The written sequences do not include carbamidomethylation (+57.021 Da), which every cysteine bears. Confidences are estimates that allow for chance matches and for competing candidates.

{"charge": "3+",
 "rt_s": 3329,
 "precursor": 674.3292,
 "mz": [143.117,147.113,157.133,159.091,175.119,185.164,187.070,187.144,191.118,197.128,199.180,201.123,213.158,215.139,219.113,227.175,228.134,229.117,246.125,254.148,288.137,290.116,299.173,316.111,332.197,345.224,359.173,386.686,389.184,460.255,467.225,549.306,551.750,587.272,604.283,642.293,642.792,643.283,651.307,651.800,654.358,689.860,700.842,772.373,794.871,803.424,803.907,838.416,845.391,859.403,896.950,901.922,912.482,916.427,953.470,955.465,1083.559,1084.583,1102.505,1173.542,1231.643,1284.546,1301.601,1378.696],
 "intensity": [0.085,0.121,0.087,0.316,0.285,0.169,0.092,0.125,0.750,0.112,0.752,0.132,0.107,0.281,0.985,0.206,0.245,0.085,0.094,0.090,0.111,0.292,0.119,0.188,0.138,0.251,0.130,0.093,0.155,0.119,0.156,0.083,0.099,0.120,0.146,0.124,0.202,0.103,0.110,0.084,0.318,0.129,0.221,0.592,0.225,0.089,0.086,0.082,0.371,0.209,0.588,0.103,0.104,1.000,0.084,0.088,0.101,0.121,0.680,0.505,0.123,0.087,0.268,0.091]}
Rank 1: FAITGMVQAWGSPAHYER
ID confidence: high
Calculated monoisotopic mass: 2019.9625 Da
Bonds covered: 13 of 17
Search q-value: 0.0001
Precursor neutral mass: 2019.966 Da
Residues whose order the peaks leave open: F1-A2, G5-M6, P13-A14, Y16-E17
What each peak is: 159.09 = immonium W, 175.12 = y1, 187.14 = int. IT-28, 191.12 = a2, 197.13 = int. IT-18, 215.14 = int. IT, 219.11 = b2, 228.13 = int. VQ, 288.14 = int. GMV, 290.12 = int. TGM, 299.17 = int. VQA, 332.20 = b3, 359.17 = int. MVQ, 386.69 = y6^2, 389.18 = int. TGMV, 467.23 = y3, 551.75 = y9^2, 587.27 = y10^2, 604.28 = y4, 642.29 = y11-18^2, 642.79 = y11-17^2, 651.31 = y11^2, 700.84 = y12^2, 772.37 = y6, 794.87 = y14^2, 845.39 = y15^2, 859.40 = y7, 916.43 = y8, 1102.51 = y9, 1173.54 = y10, 1301.60 = y11

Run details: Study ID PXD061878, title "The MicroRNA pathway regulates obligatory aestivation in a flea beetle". The biological source of the sample is Psylliodes chrysocephalus. Enzyme used for proteolysis: trypsin. Instrument: Q Exactive (fragmentation by HCD).